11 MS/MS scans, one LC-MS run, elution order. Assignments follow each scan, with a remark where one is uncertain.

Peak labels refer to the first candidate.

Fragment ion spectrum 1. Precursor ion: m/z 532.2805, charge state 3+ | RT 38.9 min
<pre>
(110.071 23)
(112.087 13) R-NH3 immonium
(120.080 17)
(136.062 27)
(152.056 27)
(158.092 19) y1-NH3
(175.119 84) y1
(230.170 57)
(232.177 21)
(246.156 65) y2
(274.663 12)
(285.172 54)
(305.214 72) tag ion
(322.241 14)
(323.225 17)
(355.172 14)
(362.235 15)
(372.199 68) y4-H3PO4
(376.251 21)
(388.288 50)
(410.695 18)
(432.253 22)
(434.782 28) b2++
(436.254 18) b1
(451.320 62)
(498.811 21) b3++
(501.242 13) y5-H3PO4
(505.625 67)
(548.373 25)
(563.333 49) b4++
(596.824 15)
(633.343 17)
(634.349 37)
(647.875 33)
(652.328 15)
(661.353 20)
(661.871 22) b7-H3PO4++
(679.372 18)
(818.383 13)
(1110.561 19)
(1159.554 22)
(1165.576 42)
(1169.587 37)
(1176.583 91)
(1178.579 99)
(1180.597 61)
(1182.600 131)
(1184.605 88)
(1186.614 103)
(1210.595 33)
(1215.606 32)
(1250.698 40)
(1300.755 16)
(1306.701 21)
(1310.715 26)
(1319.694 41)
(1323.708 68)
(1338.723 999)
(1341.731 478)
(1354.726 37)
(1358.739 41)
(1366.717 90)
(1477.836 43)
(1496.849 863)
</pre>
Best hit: (+304.21)-MK(+304.21)QEGS(+79.97)AR [0.90]
Modifications: a TMTpro tag on the N-terminus, a TMTpro tag on K2 and phosphorylation on S6; Formula: C51[13C]14H114N15[15N]4O22PS; Matched intensity: 10%; Bonds covered: 6 of 7; Source protein: 26S proteasome non-ATPase regulatory subunit 3 (Psmd3, P14685); Species: Mus musculus; Order not fixed by the main ion series: G5-S6

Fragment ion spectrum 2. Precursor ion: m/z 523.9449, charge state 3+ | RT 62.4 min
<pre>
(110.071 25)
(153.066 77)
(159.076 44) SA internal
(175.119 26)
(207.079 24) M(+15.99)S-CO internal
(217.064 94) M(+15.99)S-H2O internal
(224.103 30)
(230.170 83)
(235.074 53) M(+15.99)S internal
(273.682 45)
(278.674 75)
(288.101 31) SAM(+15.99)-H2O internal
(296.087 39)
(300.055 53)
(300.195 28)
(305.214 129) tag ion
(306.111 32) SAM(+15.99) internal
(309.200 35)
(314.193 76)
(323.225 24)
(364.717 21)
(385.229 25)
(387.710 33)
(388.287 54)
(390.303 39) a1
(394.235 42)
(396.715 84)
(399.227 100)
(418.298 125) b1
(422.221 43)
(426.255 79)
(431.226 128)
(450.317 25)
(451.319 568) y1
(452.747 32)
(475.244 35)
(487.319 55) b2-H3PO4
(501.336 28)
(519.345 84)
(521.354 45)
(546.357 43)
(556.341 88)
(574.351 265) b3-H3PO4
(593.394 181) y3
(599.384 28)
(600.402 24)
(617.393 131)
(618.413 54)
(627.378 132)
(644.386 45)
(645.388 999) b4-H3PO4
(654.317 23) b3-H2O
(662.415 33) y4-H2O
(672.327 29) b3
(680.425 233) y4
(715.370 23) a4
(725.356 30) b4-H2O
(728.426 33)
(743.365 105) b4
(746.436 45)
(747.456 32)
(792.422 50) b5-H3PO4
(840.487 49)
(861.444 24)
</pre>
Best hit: (+304.21)-LS(+79.97)SAM(+15.99)SAAK(+304.21) [0.90] / (+304.21)-LSS(+79.97)AM(+15.99)SAAK(+304.21) [0.05]
Positional isomers that this scan does not fully resolve.
Modifications: a TMTpro tag on the N-terminus, phosphorylation on S2, oxidation on M5 and a TMTpro tag on K9; Formula: C51[13C]14H115N12[15N]4O23PS; Matched intensity: 59%; Bonds covered: 6 of 8; Source protein: Malate dehydrogenase, cytoplasmic (Mdh1, P14152); Species: Mus musculus; Order not fixed by the main ion series: S2-S3

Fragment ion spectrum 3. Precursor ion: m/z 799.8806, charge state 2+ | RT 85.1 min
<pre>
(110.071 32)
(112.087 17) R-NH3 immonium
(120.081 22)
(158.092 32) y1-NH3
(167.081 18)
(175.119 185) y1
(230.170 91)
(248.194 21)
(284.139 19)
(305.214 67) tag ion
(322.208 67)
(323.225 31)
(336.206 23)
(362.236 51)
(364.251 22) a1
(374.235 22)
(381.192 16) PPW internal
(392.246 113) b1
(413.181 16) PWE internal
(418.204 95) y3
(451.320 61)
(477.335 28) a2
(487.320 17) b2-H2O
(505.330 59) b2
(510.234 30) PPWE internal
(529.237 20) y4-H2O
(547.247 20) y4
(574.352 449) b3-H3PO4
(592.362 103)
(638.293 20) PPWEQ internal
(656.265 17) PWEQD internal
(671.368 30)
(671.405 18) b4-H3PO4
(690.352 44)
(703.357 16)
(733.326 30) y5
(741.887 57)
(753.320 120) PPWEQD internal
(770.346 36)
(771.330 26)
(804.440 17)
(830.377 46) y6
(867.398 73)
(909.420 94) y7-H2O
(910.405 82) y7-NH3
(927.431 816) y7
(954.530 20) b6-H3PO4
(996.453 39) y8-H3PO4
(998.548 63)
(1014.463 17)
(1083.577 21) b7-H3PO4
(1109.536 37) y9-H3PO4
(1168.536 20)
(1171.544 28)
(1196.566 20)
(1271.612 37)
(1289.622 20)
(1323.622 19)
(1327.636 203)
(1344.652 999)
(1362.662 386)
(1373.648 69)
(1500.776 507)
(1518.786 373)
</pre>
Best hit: (+304.21)-SLS(+79.97)PPWEQDR [0.99]
Modifications: a TMTpro tag on the N-terminus and phosphorylation on S3; Formula: C61[13C]7H105N16[15N]2O24P; Matched intensity: 41%; Bonds covered: 8 of 9; Source protein: Melanoma inhibitory activity protein 2 (Mia2, Q91ZV0); Species: Mus musculus; Order not fixed by the main ion series: Q8-D9

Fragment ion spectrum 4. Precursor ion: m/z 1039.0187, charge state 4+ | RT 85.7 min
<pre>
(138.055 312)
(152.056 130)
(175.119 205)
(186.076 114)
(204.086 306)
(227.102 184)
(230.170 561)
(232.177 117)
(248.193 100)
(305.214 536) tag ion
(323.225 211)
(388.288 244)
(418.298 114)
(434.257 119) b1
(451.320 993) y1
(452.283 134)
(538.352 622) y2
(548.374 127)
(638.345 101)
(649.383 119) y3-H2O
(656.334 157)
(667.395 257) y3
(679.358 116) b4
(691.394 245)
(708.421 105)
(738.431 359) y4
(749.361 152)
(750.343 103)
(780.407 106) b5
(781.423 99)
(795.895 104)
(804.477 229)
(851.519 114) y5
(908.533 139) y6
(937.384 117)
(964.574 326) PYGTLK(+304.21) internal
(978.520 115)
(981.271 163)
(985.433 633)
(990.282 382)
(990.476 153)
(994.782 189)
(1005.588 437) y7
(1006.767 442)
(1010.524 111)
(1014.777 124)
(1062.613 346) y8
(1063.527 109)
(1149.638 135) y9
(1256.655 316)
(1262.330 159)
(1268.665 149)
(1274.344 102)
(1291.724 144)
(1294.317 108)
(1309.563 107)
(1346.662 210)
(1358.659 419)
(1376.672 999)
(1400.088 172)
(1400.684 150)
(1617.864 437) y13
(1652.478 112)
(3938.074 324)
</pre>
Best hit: (+304.21)-ESSATS(+79.97)SQRSS(+79.97)PYGTLK(+304.21)PEEISGPGLAESK(+304.21) [0.30] / (+304.21)-ESSATSS(+79.97)QRSS(+79.97)PYGTLK(+304.21)PEEISGPGLAESK(+304.21) [0.15] / (+304.21)-ESSATS(+79.97)SQRS(+79.97)SPYGTLK(+304.21)PEEISGPGLAESK(+304.21) [0.05] / (+304.21)-ESSATS(+79.97)S(+79.97)QRSSPYGTLK(+304.21)PEEISGPGLAESK(+304.21) [0.05]
Positional isomers that this scan does not fully resolve.

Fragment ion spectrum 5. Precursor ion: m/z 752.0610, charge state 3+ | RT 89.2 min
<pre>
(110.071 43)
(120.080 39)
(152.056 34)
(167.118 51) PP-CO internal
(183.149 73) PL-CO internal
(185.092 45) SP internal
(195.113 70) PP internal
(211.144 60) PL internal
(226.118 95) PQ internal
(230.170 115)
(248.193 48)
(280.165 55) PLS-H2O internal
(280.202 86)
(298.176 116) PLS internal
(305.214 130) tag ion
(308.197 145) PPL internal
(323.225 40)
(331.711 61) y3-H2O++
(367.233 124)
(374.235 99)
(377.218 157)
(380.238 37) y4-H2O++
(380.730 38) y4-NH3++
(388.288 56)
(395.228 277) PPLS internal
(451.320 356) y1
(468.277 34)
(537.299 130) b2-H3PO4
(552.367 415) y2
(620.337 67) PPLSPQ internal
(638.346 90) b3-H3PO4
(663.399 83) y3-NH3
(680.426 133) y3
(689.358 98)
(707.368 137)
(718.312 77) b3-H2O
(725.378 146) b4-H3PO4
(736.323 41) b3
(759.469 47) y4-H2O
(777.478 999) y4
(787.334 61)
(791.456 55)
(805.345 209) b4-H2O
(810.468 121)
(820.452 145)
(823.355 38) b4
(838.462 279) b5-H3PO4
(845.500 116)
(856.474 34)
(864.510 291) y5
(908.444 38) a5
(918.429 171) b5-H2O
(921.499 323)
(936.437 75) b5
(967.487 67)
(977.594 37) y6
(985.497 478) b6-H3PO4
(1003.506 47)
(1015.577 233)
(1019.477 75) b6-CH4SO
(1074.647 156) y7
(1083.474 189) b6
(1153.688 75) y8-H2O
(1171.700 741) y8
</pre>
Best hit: (+304.21)-S(+79.97)YTSLM(+15.99)PPLSPQTK(+304.21) [0.98]
Modifications: a TMTpro tag on the N-terminus, phosphorylation on S1, oxidation on M6 and a TMTpro tag on K14; Formula: C85[13C]14H163N18[15N]4O32PS; Matched intensity: 74%; Bonds covered: 11 of 13; Source protein: Ras association (RalGDS/AF-6) and pleckstrin homology domains 1 (Raph1, F2Z3U3); Species: Mus musculus; Order not fixed by the main ion series: S1-T3

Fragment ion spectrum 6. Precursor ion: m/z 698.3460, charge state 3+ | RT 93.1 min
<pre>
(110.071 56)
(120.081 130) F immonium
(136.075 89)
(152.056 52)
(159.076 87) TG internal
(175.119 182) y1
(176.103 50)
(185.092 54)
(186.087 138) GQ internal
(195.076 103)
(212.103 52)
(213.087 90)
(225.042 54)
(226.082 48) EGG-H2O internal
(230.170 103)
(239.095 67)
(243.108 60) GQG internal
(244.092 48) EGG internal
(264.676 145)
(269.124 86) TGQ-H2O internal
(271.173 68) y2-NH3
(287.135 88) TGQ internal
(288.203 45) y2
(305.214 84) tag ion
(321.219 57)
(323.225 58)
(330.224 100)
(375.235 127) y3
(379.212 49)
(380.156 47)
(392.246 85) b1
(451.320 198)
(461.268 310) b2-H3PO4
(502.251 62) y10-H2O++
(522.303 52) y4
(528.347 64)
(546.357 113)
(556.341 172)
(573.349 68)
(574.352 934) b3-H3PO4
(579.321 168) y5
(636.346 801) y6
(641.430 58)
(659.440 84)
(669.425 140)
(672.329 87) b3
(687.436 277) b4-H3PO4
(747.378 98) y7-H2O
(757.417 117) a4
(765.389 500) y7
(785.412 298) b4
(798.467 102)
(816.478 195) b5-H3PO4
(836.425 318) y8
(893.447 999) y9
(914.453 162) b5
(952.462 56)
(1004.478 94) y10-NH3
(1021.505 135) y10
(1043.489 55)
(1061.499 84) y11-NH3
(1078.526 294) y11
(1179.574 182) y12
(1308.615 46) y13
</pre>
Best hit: (+304.21)-SS(+79.97)LIETGQGAEGGFSLR [0.95]
Modifications: a TMTpro tag on the N-terminus and phosphorylation on S2; Formula: C80[13C]7H143N22[15N]2O33P; Matched intensity: 76%; Bonds covered: 15 of 16; Source protein: Regulator of G-protein signaling 3 (Rgs3, Q9DC04); Species: Mus musculus; Order not fixed by the main ion series: S2-L3

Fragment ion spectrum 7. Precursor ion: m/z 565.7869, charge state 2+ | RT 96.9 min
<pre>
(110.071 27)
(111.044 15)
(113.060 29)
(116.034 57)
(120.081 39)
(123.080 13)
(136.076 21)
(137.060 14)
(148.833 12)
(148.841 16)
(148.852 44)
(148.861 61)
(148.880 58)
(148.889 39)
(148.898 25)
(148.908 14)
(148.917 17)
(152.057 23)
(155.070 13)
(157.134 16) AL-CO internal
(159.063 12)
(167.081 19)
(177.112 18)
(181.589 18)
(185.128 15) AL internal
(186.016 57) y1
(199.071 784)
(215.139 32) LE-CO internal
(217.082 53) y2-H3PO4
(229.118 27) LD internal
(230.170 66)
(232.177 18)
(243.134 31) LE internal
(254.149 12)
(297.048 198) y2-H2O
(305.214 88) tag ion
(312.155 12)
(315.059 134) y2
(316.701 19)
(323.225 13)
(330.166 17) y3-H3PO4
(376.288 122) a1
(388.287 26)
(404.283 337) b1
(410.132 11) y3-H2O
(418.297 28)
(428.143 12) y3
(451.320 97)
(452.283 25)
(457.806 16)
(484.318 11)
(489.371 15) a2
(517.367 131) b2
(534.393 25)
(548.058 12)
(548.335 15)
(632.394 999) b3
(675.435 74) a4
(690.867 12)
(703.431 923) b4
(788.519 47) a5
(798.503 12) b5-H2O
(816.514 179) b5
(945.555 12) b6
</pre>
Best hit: (+304.21)-VLDALES(+79.97) [0.99]
Modifications: a TMTpro tag on the N-terminus and phosphorylation on S7; Formula: C40[13C]7H81N8[15N]2O19P; Matched intensity: 66%; Bonds covered: 6 of 6; Source protein: TBC1 domain family member 23 (Tbc1d23, Q8K0F1); Species: Mus musculus; Order not fixed by the main ion series: none

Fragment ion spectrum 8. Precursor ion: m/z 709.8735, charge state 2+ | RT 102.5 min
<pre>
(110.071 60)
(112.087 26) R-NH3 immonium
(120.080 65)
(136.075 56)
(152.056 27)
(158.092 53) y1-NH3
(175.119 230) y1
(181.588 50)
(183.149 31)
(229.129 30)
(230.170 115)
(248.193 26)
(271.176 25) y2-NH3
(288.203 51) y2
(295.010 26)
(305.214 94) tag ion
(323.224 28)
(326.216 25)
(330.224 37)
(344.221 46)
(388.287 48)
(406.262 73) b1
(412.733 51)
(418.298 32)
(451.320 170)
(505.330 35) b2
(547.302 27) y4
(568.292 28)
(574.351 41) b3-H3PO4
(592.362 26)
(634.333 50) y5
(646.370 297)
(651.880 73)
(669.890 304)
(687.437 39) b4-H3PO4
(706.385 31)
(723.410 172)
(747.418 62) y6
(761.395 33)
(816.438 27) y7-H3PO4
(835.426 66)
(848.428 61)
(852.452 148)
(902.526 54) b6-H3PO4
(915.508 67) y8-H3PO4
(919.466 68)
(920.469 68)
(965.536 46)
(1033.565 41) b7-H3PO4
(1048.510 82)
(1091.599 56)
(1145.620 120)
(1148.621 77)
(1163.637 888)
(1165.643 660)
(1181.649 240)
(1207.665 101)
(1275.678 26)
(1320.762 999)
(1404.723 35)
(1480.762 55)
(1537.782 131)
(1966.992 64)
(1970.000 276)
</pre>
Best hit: (+304.21)-TVS(+79.97)LSQMLR [0.90]
Modifications: a TMTpro tag on the N-terminus and phosphorylation on S3; Formula: C51[13C]7H105N14[15N]2O20PS; Matched intensity: 14%; Bonds covered: 7 of 8; Source protein: Protein Noxp20 (Fam114a1, Q9D281); Species: Mus musculus; Order not fixed by the main ion series: Q6-M7
Apparently also in the isolation window: (+304.21)-RFDEILEASDGIMVAR, 3+, precursor 709.38. Ions: y6 646.370, b3 723.410, y7 761.395, y8 848.428, b4 852.452, y9 919.466, b5 965.536, y10 1048.510, b7 1207.665, b10 1480.762, b11 1537.782

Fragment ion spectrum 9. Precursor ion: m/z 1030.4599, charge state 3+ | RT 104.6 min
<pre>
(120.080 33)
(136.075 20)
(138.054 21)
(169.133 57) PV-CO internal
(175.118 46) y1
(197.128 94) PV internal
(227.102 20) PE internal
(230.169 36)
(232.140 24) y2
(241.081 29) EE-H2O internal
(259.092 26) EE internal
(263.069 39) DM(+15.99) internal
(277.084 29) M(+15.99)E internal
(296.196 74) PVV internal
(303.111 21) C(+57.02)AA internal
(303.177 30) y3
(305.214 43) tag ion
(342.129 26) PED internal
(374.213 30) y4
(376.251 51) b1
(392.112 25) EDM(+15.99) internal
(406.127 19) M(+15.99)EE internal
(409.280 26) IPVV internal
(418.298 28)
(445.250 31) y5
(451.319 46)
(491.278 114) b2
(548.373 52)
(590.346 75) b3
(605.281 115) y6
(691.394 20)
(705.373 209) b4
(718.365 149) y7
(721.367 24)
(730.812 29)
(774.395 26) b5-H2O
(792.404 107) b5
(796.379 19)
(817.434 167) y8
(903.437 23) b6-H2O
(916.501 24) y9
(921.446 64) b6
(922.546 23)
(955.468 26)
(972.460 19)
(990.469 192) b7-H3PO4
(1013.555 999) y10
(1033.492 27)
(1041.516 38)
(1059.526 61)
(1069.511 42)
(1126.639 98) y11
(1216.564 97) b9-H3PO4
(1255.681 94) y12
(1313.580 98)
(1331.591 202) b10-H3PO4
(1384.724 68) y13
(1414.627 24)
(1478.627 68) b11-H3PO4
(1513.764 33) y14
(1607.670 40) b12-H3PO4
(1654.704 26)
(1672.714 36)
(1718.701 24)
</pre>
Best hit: (+304.21)-ADVDSES(+79.97)PEDM(+15.99)EEEIPVVIC(+57.02)AAAGR [0.99]
Modifications: a TMTpro tag on the N-terminus, phosphorylation on S7, oxidation on M11 and carbamidomethylation on C20; Formula: C118[13C]7H203N30[15N]2O52PS2; Matched intensity: 83%; Bonds covered: 20 of 24; Source protein: Glycosyltransferase 8 domain-containing protein 2 (Glt8d2, Q640P4); Species: Mus musculus; Order not fixed by the main ion series: S7-M11

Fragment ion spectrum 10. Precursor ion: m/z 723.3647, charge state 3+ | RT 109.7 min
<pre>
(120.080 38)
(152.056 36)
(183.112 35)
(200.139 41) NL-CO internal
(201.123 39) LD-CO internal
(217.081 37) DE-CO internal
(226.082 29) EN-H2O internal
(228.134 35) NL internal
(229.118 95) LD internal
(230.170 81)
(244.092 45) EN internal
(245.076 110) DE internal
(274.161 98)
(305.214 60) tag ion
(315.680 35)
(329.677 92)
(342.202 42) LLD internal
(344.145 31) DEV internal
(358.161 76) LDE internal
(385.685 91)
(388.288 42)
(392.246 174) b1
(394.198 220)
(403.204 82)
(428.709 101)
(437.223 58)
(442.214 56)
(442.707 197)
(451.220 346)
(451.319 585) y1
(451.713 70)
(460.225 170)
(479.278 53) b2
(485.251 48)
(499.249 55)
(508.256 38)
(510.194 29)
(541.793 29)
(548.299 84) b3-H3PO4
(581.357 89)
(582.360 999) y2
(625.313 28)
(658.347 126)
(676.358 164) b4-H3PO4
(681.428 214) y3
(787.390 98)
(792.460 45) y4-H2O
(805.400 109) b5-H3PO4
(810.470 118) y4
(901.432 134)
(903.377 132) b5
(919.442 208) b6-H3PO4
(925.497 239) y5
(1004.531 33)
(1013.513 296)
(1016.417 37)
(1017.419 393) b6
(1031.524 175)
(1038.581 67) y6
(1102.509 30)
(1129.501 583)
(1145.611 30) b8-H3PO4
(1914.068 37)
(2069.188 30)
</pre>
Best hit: (+304.21)-SSS(+79.97)QENLLDEVMK(+304.21) [0.98]
Modifications: a TMTpro tag on the N-terminus, phosphorylation on S3 and a TMTpro tag on K13; Formula: C76[13C]14H153N18[15N]4O34PS; Matched intensity: 53%; Bonds covered: 10 of 12; Source protein: Girdin (Ccdc88a, Q5SNZ0); Species: Mus musculus; Order not fixed by the main ion series: S3-E5

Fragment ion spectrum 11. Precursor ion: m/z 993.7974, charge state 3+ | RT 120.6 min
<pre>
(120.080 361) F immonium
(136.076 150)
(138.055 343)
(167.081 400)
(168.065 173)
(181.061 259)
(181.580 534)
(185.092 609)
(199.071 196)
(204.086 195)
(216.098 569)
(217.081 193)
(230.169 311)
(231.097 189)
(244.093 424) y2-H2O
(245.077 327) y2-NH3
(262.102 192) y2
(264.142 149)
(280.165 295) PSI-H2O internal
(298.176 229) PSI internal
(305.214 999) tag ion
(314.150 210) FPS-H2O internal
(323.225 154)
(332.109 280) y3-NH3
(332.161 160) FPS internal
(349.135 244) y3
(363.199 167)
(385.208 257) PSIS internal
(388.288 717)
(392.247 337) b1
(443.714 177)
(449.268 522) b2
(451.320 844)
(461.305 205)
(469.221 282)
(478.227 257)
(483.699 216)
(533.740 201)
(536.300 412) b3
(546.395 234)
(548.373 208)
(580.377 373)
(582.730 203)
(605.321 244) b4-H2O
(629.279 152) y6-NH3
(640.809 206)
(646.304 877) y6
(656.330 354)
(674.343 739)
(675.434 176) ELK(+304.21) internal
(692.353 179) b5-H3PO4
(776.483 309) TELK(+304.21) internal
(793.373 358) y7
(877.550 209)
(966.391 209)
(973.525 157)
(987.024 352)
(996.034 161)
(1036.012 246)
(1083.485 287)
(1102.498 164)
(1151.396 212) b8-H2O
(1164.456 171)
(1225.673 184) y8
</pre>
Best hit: (+304.21)-SGSSS(+79.97)PDS(+79.97)EITELK(+304.21)FPSISQD [0.55] / (+304.21)-SGSS(+79.97)SPDS(+79.97)EITELK(+304.21)FPSISQD [0.15] / (+304.21)-SGSS(+79.97)S(+79.97)PDSEITELK(+304.21)FPSISQD [0.10]
Positional isomers that this scan does not fully resolve.
Source protein: CTP synthase 1 (Ctps1, P70698); Species: Mus musculus

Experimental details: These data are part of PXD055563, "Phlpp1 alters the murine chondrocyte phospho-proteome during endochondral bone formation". Species: Mus musculus. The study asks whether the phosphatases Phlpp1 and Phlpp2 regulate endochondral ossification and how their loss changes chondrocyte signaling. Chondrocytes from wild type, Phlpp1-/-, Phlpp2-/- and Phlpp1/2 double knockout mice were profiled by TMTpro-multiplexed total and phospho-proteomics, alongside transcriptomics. Sample details: material: chondrocytes; extract: phosphopeptide enriched (Fe-NTA); fraction: 04. The enzyme used for digestion was trypsin. The spectra were recorded on Orbitrap Fusion Lumos.